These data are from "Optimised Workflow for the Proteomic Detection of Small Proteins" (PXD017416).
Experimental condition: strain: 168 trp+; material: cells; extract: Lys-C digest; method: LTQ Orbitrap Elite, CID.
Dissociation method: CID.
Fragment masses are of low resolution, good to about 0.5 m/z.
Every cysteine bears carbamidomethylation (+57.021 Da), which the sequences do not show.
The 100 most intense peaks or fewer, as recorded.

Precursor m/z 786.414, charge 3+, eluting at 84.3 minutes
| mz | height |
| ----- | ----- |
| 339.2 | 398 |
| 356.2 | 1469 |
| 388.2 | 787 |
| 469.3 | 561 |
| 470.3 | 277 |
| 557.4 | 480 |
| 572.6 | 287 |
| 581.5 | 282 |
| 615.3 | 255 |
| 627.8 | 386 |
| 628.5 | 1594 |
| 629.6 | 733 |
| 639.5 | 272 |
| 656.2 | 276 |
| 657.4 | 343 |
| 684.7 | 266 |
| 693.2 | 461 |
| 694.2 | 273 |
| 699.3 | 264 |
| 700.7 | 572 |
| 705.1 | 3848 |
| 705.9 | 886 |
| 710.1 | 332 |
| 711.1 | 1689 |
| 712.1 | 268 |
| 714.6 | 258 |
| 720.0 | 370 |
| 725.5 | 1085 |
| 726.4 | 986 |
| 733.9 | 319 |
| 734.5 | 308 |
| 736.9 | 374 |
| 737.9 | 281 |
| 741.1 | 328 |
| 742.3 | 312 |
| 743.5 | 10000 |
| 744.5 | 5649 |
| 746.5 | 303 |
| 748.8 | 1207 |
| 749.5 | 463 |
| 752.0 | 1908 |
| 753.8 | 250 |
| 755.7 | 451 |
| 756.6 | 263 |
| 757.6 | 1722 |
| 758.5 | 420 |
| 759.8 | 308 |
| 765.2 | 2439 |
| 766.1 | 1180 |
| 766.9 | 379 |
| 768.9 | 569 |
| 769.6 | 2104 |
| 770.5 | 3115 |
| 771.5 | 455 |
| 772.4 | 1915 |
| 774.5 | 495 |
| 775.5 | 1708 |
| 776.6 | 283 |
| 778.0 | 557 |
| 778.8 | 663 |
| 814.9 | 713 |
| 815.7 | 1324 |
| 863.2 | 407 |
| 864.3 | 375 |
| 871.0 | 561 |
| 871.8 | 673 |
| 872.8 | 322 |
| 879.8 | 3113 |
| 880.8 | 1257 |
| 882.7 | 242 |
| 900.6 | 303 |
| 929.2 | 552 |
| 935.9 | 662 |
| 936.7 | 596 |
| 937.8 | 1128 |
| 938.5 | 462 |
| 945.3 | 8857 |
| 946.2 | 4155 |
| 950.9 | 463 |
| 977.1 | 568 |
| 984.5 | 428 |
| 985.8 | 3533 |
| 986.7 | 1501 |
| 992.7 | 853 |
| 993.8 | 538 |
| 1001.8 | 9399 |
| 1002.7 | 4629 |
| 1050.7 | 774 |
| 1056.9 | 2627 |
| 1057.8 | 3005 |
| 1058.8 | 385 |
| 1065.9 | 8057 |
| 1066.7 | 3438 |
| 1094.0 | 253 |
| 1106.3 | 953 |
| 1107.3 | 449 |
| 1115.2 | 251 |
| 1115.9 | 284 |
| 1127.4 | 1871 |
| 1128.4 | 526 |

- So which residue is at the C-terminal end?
  Lysine (K)

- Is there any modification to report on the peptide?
  Negative.

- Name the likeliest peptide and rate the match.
  NLQIMEDEQLIQRSRDLGAK
Chance of being right: 99%
Could also be: none

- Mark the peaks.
  m/z 388.2: y4
m/z 746.5: y7
m/z 757.6: y13^2
m/z 879.8: y15^2
m/z 945.3: y16^2
m/z 1001.8: y17^2
m/z 1065.9: y18^2
m/z 356.2: b3
m/z 469.3: b4
m/z 985.8: b16^2
m/z 1106.3: b19^2
m/z 992.7: y17-H2O^2

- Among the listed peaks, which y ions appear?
  y4, y7, y13, y15, y16, y17 and y18.

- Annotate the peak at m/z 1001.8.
  m/z 1001.8 represents y17^2, namely the last 17 residues (IMEDEQLIQRSRDLGAK), charge 2+.

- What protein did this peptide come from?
  Uncharacterized aminotransferase YhxA (yhxA, P33189), residues 333 to 352.

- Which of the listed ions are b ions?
  b3, b4, b16 and b19.